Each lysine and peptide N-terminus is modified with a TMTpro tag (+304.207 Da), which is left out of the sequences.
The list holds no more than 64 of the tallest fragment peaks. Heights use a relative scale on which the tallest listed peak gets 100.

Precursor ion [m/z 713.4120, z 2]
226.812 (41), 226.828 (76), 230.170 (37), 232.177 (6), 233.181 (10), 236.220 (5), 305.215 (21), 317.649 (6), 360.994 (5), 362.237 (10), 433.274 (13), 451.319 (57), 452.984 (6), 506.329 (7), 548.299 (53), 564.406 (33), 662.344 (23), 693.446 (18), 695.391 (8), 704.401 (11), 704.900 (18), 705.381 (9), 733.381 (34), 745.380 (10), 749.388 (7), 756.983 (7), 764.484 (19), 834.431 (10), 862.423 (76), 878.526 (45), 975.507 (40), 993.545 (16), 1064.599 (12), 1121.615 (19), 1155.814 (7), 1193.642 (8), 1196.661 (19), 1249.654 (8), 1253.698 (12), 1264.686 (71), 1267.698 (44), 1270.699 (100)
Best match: GADNAEIK
P(correct): 99%
Other candidates: nothing close
Modifications: only the fixed ones; Elemental formula: C49[13C]14H106N12[15N]4O20; Theoretical neutral mass: 1424.8120 Da; Mass error: -1.8 ppm; Share of listed intensity explained: 50%; Bond coverage: 7 of 7; Organism: Bdellovibrio bacteriovorus; Neutral mass: 1424.809 Da; Order taken from the database: none
Marked peaks: y1 = 451.32 | y2 = 564.41 | y3 = 693.45 | y4 = 764.48 | y5 = 878.53 | y6 = 993.55 | y7 = 1064.60 | b1 = 362.24 | b2 = 433.27 | b3 = 548.30 | b4 = 662.34 | b5 = 733.38 | b6 = 862.42 | b7 = 975.51 | a5 = 705.38 | a6 = 834.43 | p-H2O²⁺ = 704.40 | p-NH3²⁺ = 704.90 | cleaved tag = 305.22

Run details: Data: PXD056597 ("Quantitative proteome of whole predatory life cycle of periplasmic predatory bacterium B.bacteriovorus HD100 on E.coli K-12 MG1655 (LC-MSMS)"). Sample source (organism): Bdellovibrio bacteriovorus HD100. Experimental condition: strain: HD100 and K-12 MG1655; material: cell pellet; genotype: wild type; medium: Ca/HEPES buffer. Protein digestion was performed with trypsin. Data acquired on Orbitrap Fusion Lumos.